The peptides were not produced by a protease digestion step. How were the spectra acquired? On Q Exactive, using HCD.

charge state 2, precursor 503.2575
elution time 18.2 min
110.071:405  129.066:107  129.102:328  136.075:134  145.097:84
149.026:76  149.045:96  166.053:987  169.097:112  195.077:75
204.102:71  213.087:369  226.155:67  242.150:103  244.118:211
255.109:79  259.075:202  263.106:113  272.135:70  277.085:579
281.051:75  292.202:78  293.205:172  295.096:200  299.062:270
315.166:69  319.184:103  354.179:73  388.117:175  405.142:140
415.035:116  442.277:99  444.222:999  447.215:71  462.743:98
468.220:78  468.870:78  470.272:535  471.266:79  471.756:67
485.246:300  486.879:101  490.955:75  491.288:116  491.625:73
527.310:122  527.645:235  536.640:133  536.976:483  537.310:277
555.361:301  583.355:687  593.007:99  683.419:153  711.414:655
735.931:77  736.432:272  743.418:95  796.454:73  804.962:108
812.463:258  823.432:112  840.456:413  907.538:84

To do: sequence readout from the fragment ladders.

The precursor has m/z 503.2575 and charge 2+, which gives a neutral mass of 1004.500 Da.

b series, read from the N-terminus, beginning at a proton (1.007):
b2 272.135: +271.128 = maybe D + R; order not shown
b4 470.272: +198.137 = maybe V + V
b5 583.355: +113.083 = L/I
b6 711.414: +128.059 = Q
b7 840.456: +129.042 = E
The last b ion falls 147.04 short of MH+ minus water, which corresponds to M(+15.99)

These singly charged ions give only part of the sequence: <gap 271.128><gap 198.137>LQEM(+15.99). Any L could be I.

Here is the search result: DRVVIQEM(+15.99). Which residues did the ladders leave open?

271.128 Da is DR, whose residues add up to 271.128.
198.137 Da is VV, whose residues add up to 198.137.
Its calculated mass is 1004.496 Da, and the precursor gives 1004.500.

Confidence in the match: high, 99%
What each peak is: y1 (166.053), b5 (583.355), b6 (711.414), y2-18 (277.085), b4 (470.272), b7 (840.456), a5 (555.361), a7 (812.463), y2 (295.096), a6 (683.419), y3-18 (405.142), b7-17 (823.432), a4 (442.277), b2-17 (255.109), b3-17 (354.179), b2 (272.135)